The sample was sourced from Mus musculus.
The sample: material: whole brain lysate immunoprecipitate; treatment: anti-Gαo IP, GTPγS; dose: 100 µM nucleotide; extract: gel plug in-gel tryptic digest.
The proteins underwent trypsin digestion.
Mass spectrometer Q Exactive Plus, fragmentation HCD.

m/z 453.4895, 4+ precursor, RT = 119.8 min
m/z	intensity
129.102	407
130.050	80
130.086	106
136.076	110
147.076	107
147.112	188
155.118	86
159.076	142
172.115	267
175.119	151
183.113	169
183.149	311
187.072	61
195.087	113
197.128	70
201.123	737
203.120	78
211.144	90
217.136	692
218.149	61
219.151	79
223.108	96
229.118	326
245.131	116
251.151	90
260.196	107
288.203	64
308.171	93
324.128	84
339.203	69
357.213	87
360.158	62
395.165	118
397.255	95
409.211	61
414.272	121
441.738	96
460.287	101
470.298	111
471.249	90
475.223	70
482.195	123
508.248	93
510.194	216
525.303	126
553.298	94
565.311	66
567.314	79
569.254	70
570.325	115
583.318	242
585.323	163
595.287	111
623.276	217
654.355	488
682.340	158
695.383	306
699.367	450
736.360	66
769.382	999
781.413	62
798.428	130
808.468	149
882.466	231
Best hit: DLKLDNVMLDAEGHIK
Est. probability: 99%
Mods: none | Mass error: -0.3 ppm | Intensity explained: 64% | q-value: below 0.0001 | From protein: Protein kinase C gamma type (Prkcg, P63318) | Position in protein: 480-495 | Organism: Mus musculus | Neutral mass: 1809.929 Da | Residues whose order the peaks leave open: D1-L2, E12-G13
Labelled peaks: y1-H2O+ 129.10, y1-NH3+ 130.09, y1+ 147.11, int DA-CO 159.08, int DA 187.07, int GH 195.09, a2+ 201.12, int ML-CO 217.14, b2+ 229.12, int ML 245.13, int HI 251.15, y2+ 260.20, int GHI 308.17, int EGH 324.13, b3-H2O+ 339.20, b3+ 357.21, int MLD 360.16, int AEGH 395.17, y3+ 397.26, y8++ 441.74, b4+ 470.30, y5-H2O+ 565.31, b5-H2O+ 567.31, y5+ 583.32, b5+ 585.32, y6+ 654.36, b6-NH3+ 682.34, b6+ 699.37, y7+ 769.38, b7-NH3+ 781.41, b7+ 798.43, y8+ 882.47